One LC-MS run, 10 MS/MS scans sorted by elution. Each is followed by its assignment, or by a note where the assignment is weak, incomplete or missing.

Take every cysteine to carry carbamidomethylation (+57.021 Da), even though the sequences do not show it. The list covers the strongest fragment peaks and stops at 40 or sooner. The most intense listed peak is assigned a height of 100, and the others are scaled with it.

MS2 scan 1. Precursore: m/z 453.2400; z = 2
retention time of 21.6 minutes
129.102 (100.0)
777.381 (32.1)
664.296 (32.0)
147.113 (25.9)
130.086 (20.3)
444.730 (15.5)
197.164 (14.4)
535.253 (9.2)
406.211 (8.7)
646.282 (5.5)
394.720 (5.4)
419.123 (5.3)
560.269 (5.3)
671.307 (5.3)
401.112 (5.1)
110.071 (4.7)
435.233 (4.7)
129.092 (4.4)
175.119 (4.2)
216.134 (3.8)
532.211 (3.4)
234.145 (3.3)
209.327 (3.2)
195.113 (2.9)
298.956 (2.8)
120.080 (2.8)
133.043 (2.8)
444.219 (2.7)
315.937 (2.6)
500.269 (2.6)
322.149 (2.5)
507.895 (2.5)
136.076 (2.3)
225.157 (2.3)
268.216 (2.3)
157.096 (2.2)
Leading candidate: KIEECVK (confident)
Mods: only the fixed ones
Protein: Large ribosomal subunit protein mL66 (MRPS18A, Q9NVS2)
Position in protein: 114-120
Measured neutral mass: 904.465 Da
Interpreted peaks: {"129.102": "y1-H2O", "130.086": "y1-NH3", "133.043": "immonium C(cam)", "147.113": "y1", "225.157": "b2-NH3", "401.112": "int. EEC-H2O", "406.211": "y3", "419.123": "int. EEC", "444.730": "prec-NH3++", "500.269": "b4", "535.253": "y4", "646.282": "y5-H2O", "664.296": "y5", "777.381": "y6"}

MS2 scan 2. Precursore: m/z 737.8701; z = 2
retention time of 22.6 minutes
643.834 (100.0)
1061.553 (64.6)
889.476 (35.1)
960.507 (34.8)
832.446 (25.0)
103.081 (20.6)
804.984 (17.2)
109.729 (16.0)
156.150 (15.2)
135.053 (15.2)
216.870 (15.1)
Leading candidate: MGPGATAGGAEKSNVK (fairly confident)
Mods: none
Protein: Ras-related protein Rab-1A (RAB1A, P62820)
Position in protein: 176-191
Measured neutral mass: 1473.726 Da
Interpreted peaks: {"643.834": "y14++", "832.446": "y8", "889.476": "y9", "960.507": "y10", "1061.553": "y11"}

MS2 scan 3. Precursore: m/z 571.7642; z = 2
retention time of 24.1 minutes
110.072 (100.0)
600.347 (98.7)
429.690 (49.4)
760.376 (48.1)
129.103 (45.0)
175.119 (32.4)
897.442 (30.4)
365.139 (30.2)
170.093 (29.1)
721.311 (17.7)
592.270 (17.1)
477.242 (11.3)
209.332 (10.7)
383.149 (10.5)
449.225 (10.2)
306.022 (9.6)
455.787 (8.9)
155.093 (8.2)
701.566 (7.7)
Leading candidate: NMHCPASGIR (fairly confident)
Mods: only the fixed ones
Protein: SPRY domain-containing protein 7 (SPRYD7, Q5W111)
Position in protein: 147-156
Measured neutral mass: 1141.514 Da
Interpreted peaks: {"110.072": "immonium H", "175.119": "y1", "365.139": "b3-H2O", "383.149": "b3", "449.225": "y8++", "600.347": "y6", "760.376": "y7", "897.442": "y8"}

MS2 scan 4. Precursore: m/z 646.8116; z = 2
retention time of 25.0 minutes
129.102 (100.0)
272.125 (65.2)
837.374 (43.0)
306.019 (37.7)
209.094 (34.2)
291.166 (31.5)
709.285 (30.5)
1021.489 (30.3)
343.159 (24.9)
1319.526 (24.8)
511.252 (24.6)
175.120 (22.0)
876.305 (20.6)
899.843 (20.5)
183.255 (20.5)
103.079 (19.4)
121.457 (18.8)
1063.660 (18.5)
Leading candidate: DGVALKCEESGK (fairly confident)
Mods: only the fixed ones
Protein: Probable gluconokinase (IDNK, Q5T6J7)
Position in protein: 99-110
Measured neutral mass: 1291.609 Da
Interpreted peaks: {"129.102": "y1-H2O", "272.125": "b3", "291.166": "y3", "343.159": "b4", "511.252": "y9++", "709.285": "y6", "837.374": "y7", "1021.489": "y9"}

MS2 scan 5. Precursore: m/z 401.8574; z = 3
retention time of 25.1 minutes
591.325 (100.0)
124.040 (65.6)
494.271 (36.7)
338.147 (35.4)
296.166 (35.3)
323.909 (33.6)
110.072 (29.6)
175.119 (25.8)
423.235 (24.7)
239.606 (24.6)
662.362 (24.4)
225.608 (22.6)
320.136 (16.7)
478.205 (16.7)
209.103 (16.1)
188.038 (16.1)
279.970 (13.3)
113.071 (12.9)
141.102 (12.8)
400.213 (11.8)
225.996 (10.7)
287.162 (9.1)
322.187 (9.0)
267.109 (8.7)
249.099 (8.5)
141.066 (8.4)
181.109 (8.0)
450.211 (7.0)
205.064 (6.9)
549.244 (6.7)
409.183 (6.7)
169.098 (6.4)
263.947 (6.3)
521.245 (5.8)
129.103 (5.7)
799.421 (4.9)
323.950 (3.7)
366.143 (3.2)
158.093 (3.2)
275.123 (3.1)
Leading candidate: GM[Oxidation]AEHAPATFR (confident)
Mods: oxidation on M2
Measured neutral mass: 1202.550 Da
Interpreted peaks: {"110.072": "immonium H", "141.066": "b2-CH4SO", "141.102": "int. AP-CO", "158.093": "y1-NH3", "169.098": "int. AP", "175.119": "y1", "181.109": "int. HA-CO", "205.064": "b2", "209.103": "int. HA", "249.099": "int. EH-H2O", "267.109": "int. EH", "287.162": "y5-H2O++", "296.166": "y5++", "320.136": "int. AEH-H2O", "322.187": "y2", "338.147": "int. AEH", "400.213": "y7++", "409.183": "int. AEHA", "423.235": "y3", "478.205": "b5-CH4SO", "494.271": "y4", "549.244": "b6-CH4SO", "591.325": "y5", "662.362": "y6", "799.421": "y7"}

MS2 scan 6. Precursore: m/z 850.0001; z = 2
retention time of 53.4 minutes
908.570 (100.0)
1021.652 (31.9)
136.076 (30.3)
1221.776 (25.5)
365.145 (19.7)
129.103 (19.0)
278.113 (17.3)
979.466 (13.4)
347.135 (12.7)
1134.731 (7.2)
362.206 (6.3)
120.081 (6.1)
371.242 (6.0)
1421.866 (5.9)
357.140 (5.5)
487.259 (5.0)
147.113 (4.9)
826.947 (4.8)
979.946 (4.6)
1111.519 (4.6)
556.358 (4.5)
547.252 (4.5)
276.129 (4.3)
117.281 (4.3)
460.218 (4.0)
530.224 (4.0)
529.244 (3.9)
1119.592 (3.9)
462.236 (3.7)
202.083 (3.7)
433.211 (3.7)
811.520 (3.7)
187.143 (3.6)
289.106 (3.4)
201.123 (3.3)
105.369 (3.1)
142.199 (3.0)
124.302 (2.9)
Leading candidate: YNSLSILPAALGKPVR (confident)
Mods: none
Protein: Prostamide/prostaglandin F synthase (PRXL2B, Q8TBF2)
Position in protein: 108-123
Measured neutral mass: 1697.986 Da
Interpreted peaks: {"136.076": "immonium Y", "201.123": "int. SL", "202.083": "int. NS", "278.113": "b2", "347.135": "b3-H2O", "365.145": "b3", "371.242": "y3", "460.218": "b4-H2O", "547.252": "b5-H2O", "556.358": "y5", "811.520": "y8", "908.570": "y9", "1021.652": "y10", "1134.731": "y11", "1221.776": "y12", "1421.866": "y14"}

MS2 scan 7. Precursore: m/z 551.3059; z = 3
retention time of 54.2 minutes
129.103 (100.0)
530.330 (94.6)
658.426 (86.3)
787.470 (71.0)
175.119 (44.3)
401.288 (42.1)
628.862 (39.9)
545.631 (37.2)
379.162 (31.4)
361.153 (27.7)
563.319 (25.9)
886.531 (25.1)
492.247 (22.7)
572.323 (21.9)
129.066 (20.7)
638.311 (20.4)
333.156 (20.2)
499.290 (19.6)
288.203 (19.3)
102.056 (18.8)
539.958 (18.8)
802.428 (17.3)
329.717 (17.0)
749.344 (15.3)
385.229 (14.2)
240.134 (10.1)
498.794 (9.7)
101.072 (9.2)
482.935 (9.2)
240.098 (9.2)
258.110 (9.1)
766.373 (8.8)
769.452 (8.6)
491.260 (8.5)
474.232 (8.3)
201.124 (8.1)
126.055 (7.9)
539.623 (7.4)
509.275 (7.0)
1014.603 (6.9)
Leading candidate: unidentified
Measured neutral mass: 1650.896 Da

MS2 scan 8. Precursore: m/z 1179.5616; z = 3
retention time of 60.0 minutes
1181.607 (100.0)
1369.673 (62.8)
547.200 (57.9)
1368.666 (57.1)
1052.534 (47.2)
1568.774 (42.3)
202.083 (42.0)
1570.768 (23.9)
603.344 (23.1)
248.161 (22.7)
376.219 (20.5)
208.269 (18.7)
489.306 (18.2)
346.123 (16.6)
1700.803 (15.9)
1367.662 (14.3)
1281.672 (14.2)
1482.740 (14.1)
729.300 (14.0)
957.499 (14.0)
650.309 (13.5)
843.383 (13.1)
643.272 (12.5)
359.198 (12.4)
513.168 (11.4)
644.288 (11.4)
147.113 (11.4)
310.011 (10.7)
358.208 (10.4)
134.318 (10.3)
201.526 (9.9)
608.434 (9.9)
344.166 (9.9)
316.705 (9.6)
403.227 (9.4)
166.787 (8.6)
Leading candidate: unidentified
Measured neutral mass: 3535.663 Da

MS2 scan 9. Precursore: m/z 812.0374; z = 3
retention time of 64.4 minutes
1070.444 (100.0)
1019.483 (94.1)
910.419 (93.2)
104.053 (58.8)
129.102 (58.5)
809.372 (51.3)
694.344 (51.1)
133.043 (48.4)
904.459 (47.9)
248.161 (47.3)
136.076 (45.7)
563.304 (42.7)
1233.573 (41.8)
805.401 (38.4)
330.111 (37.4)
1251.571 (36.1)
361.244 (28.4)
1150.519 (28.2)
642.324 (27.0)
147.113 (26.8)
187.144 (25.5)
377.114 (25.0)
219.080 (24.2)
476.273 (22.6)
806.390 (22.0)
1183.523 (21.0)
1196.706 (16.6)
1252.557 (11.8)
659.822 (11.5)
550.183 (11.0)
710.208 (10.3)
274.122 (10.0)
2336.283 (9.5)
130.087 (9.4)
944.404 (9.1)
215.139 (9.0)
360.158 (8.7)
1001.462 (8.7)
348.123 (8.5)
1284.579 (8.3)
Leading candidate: KPWTEYVDMTLCTDMSDITK (confident)
Mods: only the fixed ones
Protein: N-acetyltransferase 8 (NAT8, Q9UHE5)
Position in protein: 80-99
Measured neutral mass: 2433.090 Da
Interpreted peaks: {"104.053": "immonium M", "129.102": "y1-H2O", "130.087": "y1-NH3", "133.043": "immonium C(cam)", "136.076": "immonium Y", "147.113": "y1", "187.144": "int. TL-CO", "215.139": "int. TL", "219.080": "int. MS", "248.161": "y2", "274.122": "int. LC", "330.111": "int. DMT-H2O", "348.123": "int. DMT", "361.244": "y3", "377.114": "int. CTD", "476.273": "y4", "563.304": "y5", "642.324": "b5", "694.344": "y6", "809.372": "y7", "904.459": "b7", "910.419": "y8", "1001.462": "b8-H2O", "1019.483": "b8", "1070.444": "y9", "1150.519": "b9", "1183.523": "y10", "1233.573": "b10-H2O", "1251.571": "b10", "1284.579": "y11"}

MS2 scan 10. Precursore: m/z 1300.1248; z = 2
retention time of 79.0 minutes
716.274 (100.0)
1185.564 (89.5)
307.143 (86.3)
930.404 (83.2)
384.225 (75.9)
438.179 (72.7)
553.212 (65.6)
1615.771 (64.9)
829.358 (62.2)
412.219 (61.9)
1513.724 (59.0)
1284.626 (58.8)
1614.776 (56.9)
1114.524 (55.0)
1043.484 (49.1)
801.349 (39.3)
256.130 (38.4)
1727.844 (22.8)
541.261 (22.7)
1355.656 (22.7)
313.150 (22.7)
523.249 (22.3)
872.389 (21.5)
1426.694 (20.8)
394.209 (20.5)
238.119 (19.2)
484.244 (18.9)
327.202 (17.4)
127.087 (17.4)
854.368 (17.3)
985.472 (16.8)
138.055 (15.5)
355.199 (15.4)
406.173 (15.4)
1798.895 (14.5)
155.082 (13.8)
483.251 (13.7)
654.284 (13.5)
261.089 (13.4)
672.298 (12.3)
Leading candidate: GPTGVEMEALTSAAVAALTLYDMCK (confident)
Mods: only the fixed ones
Protein: Molybdenum cofactor biosynthesis protein 1 (MOCS1, Q9NZB8)
Position in protein: 585-609
Measured neutral mass: 2598.235 Da
Interpreted peaks: {"127.087": "a2", "155.082": "b2", "238.119": "b3-H2O", "256.130": "b3", "261.089": "int. EM", "307.143": "y2", "313.150": "b4", "355.199": "int. PTGV", "384.225": "a5", "394.209": "b5-H2O", "412.219": "b5", "438.179": "y3", "523.249": "b6-H2O", "541.261": "b6", "553.212": "y4", "654.284": "b7-H2O", "672.298": "b7", "716.274": "y5", "801.349": "b8", "829.358": "y6", "854.368": "b9-H2O", "872.389": "b9", "930.404": "y7", "985.472": "b10", "1043.484": "y8", "1114.524": "y9", "1185.564": "y10", "1284.626": "y11", "1355.656": "y12", "1426.694": "y13", "1513.724": "y14", "1614.776": "y15", "1615.771": "y15 M+1", "1727.844": "y16", "1798.895": "y17"}

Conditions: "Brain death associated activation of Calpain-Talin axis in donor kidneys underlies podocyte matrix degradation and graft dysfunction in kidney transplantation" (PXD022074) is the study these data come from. The sample comes from Homo sapiens. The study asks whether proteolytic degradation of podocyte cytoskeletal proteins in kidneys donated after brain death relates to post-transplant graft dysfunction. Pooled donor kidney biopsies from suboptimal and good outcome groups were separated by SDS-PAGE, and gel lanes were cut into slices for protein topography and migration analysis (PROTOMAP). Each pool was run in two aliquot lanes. Sample conditions: run type: fraction series; material: kidney cortex biopsy, pooled; fraction: gel slice 20. Proteolytic enzyme: trypsin. Instrument = Q Exactive HF.